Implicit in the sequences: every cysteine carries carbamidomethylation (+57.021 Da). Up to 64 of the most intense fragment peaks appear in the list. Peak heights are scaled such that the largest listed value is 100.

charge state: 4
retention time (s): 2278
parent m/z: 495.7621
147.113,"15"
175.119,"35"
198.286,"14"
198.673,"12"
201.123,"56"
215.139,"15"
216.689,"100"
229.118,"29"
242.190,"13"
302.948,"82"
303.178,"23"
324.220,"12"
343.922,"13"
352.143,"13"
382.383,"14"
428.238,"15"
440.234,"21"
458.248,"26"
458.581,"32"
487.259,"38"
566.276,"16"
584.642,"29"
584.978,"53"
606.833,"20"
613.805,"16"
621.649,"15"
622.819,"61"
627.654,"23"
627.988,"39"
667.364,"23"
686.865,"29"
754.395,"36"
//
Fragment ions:
175.119  y1
303.178  y2
440.234  y3
667.364  y5
754.395  y6
584.642  y14^3+
627.654  y15^3+
229.118  b2
428.238  b7^2+
201.123  a2
584.978  y14^3+ isotope
627.988  y15^3+ isotope
Best candidate: VEINRKDEEISNLHQR 99%
PTMs: none; Formula: C82H138N28O29; Monoisotopic mass: 1979.0185 Da; Mass error: +0.4 ppm; Matched intensity: 41%; Cleavages seen: 8 of 15; Source protein: CASP8-associated protein 2 (CASP8AP2, Q9UKL3); Organism: Homo sapiens; Order not fixed by the main ion series: I3-D7, E8-I10, N12-L13

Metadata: The sample comes from Homo sapiens. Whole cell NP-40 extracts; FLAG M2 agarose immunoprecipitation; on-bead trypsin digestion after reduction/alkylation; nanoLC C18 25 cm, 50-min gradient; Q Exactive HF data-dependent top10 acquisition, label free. Sample details: strain: HEK293; material: cells; extract: FLAG immunoprecipitation. enzyme=trypsin. Acquisition details: instrument Q Exactive HF, fragmentation HCD.